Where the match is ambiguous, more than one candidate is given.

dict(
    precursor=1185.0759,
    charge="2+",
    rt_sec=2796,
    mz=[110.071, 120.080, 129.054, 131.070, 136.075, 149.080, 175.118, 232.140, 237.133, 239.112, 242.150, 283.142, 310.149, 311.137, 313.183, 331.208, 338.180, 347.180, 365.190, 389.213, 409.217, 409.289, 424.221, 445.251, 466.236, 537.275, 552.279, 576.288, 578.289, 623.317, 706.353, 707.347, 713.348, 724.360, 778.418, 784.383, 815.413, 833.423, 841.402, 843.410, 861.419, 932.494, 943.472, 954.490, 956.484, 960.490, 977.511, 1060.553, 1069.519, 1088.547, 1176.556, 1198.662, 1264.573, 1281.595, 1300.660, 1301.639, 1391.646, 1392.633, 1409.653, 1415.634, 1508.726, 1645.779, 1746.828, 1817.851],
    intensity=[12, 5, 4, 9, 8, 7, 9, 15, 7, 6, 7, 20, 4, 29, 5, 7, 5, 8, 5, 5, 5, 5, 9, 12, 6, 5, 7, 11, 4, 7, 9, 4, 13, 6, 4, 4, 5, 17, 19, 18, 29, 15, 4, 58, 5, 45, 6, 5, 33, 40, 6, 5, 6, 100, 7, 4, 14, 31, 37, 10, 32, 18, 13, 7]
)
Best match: YFLQATHVQPDDIGAHMNVGR (confidence 0.99)
Modified residues: none
Molecular formula: C104H157N31O31S
Calculated mass: 2368.1382 Da
Backbone bonds with an ion: 18 of 20
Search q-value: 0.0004
From protein: Protein O-mannosyl-transferase TMTC3 (TMTC3, Q6ZXV5)
Location: 468-488
Protein's organism: Homo sapiens
Observed mass: 2368.137 Da
Assigned peaks:
imm(H)	110.071
imm(F)	120.080
imm(Y)	136.075
y1+	175.118
y2+	232.140
int(HV)	237.133
int(TH)	239.112
int(LQ)	242.150
a2+	283.142
int(ATH)	310.149
b2+	311.137
int(LQA)	313.183
y3+	331.208
int(THV)	338.180
int(HVQ)	365.190
int(FLQ)	389.213
int(ATHV)	409.217
b3+	424.221
y4+	445.251
int(THVQ)	466.236
b4+	552.279
y5+	576.288
b5+	623.317
b6-H2O+	706.353
y6+	713.348
b6+	724.360
y7+	784.383
a7+	833.423
y8+	841.402
b7-H2O+	843.410
b7+	861.419
a8+	932.494
b8-NH3+	943.472
y9+	954.490
b8+	960.490
a9+	1060.553
y10+	1069.519
b9+	1088.547
p-NH3++	1176.556
y12-NH3+	1264.573
y12+	1281.595
y13-H2O+	1391.646
y13-NH3+	1392.633
y13+	1409.653
y14+	1508.726
y15+	1645.779
y16+	1746.828
y17+	1817.851

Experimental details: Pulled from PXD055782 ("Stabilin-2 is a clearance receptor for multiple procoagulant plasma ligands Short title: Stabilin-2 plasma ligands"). The sample analysed here came from Homo sapiens. Recorded for this sample: material: cultured cells incubated with human plasma; treatment: human plasma and biotin (TurboID proximity labeling); extract: streptavidin pull-down of biotinylated proteins. The digest was prepared with trypsin. MS instrument: Q Exactive | fragmentation: HCD.